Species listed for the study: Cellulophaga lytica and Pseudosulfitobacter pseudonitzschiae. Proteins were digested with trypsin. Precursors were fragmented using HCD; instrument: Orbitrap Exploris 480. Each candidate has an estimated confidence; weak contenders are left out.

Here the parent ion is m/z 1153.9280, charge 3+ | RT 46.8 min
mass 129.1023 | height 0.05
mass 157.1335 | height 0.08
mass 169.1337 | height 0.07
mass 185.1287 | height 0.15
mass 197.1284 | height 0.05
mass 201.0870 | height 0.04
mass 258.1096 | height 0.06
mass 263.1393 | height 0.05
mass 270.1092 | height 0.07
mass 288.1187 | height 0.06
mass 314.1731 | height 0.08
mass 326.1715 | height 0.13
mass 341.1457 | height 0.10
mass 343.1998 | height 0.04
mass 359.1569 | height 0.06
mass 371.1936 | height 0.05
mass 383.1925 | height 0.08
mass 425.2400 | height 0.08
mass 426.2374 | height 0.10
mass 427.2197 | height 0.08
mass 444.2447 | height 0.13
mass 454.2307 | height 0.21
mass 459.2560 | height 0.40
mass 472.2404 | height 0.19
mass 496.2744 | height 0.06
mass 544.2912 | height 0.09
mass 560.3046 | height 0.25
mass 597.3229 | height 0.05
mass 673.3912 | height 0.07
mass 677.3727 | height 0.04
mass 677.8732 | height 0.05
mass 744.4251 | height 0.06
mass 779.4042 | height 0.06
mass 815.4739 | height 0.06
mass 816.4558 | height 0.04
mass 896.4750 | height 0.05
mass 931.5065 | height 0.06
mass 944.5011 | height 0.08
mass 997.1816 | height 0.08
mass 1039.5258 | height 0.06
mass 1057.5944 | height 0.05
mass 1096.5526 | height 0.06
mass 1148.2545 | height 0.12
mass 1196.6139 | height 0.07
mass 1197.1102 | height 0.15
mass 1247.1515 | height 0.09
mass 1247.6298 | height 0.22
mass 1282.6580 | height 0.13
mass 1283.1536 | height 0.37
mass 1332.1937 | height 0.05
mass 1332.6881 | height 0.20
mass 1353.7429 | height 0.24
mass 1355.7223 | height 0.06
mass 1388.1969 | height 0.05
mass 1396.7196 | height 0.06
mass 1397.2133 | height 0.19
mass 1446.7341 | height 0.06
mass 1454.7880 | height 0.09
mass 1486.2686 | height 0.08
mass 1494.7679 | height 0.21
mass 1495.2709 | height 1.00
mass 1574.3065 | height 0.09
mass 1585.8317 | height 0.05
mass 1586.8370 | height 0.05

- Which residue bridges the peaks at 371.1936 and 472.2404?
  For a gap of 101.0468, the match is threonine (T), with residue mass 101.0477.

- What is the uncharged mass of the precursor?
  First m/z − 1.00728, then × 3: 3458.762 Da.

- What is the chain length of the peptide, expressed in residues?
  The peptide has 33 residues.

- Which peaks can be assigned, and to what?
  459.2560 y4; 560.3046 y5; 673.3912 y6; 744.4251 y7; 815.4739 y8; 944.5011 y9; 1057.5944 y10; 1353.7429 y13; 677.3727 y13^2; 1454.7880 y14; 1585.8317 y15; 1096.5526 y20^2; 1196.6139 y22^2; 1247.1515 y23^2; 1282.6580 y24^2; 1332.1937 y25^2; 1396.7196 y26^2; 1494.7679 y28^2; 185.1287 b2; 314.1731 b3; 371.1936 b4; 472.2404 b5; 896.4750 b9; 129.1023 y1-18; 1388.1969 y26-17^2; 1486.2686 y28-17^2; 454.2307 b5-18; 779.4042 b8-18; 157.1335 a2; 343.1998 a4; 444.2447 a5; 1148.2545 parent-17^3; 169.1337 PV-28 internal; 197.1284 PV internal; 201.0870 AE internal; 258.1096 AEG internal; 270.1092 EGT-18 internal; 288.1187 EGT internal; 326.1715 PVE internal; 359.1569 AEGT internal; 425.2400 PVEV internal; 426.2374 ITPN internal; 427.2197 TPVE internal; 496.2744 PVEVA internal; 597.3229 PVEVAT internal; 677.8732 y13^2 iso1; 1197.1102 y22^2 iso1; 1283.1536 y24^2 iso1; 1397.2133 y26^2 iso1; 1586.8370 y15 iso1

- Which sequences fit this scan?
  1) LAEGTPVEVATSIDTDFKMTPAQLEAAITPNTK	confident, 99%

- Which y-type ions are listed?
  y4, y5, y6, y7, y8, y9, y10, y13, y14, y15, y20, y22, y23, y24, y25, y26 and y28.

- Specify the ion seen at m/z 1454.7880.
  m/z 1454.7880 = y14; the last 14 residues (TPAQLEAAITPNTK), charge 1+.